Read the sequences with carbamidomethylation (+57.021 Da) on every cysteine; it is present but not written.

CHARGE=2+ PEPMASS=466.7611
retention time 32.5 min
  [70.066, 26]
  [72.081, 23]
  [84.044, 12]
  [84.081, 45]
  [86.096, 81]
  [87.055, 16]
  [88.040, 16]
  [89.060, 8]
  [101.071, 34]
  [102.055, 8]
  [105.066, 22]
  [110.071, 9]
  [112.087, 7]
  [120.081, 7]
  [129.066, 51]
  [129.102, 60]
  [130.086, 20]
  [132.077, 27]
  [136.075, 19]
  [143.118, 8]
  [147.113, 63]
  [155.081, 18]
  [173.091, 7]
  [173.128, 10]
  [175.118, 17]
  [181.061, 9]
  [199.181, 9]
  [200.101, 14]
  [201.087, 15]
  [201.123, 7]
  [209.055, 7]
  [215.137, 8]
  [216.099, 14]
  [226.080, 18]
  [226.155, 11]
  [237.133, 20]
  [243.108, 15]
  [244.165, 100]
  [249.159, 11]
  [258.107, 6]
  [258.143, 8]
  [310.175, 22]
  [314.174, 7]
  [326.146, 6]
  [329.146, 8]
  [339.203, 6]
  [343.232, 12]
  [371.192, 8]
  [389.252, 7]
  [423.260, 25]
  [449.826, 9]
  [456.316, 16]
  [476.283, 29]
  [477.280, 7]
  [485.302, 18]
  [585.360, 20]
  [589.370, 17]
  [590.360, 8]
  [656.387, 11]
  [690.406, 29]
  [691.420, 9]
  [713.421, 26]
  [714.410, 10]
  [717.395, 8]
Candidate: NQTISTIR
Posterior probability: 0.99
Molecular formula: C38H69N13O14
Theoretical neutral mass: 931.5087 Da
Error: -1.1 ppm
Share of listed intensity explained: 24%
Taxon: Saccharomyces cerevisiae
Measured neutral mass: 931.508 Da
Fragment assignments:
y1: 175.118
y3: 389.252
y4: 476.283
y5: 589.370
y6: 690.406
b2: 243.108
b2-17: 226.080
b3-18: 326.146
a1: 87.055
imm. Q-17: 84.044
imm. L/I: 86.096
imm. Q: 101.071
imm. R-17: 112.087

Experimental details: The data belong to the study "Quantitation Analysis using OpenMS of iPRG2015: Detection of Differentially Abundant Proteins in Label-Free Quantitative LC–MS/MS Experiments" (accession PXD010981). Material from Saccharomyces cerevisiae was analysed. The sample was digested using trypsin. The fragmentation method was HCD, and the measurements were made on Q Exactive.